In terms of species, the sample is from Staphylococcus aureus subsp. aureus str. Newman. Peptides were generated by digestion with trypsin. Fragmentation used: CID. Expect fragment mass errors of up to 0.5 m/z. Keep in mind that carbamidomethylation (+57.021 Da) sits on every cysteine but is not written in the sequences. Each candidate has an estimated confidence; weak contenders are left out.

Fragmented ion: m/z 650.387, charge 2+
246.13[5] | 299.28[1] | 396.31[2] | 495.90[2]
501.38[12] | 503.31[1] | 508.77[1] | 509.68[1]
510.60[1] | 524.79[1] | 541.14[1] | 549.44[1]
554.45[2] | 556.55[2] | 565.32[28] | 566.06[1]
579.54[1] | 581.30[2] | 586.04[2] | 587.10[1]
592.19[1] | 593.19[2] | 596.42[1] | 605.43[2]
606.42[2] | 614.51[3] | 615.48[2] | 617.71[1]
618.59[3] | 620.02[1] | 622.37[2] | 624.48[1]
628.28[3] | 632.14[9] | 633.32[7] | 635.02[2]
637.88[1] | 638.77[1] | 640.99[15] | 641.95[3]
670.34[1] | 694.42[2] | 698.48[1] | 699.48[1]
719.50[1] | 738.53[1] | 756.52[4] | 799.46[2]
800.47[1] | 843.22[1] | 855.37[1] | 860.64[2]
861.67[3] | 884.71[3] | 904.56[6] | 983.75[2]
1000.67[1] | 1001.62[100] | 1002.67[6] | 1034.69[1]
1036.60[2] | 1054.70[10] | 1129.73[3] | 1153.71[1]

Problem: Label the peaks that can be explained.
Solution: y9 at 1001.62, y10++ at 565.32, parent-H2O++ at 640.99, y9++ at 501.38, b10 at 1054.70, y9 isotope at 1002.67, y8 at 904.56, y2 at 246.13, y10 at 1129.73, y5 at 581.30, b10-H2O at 1036.60, y10-H2O++ at 556.55

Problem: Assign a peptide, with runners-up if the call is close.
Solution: AVKPPIIYGDVK - high, 99%

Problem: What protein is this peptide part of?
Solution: 5-methyltetrahydropteroyltriglutamate--homocysteine methyltransferase (metE, A6QE38), residues 505 to 516.

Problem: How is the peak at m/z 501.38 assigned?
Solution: The signal at m/z 501.38 is annotated y9++: the last 9 residues (PPIIYGDVK), charge 2+.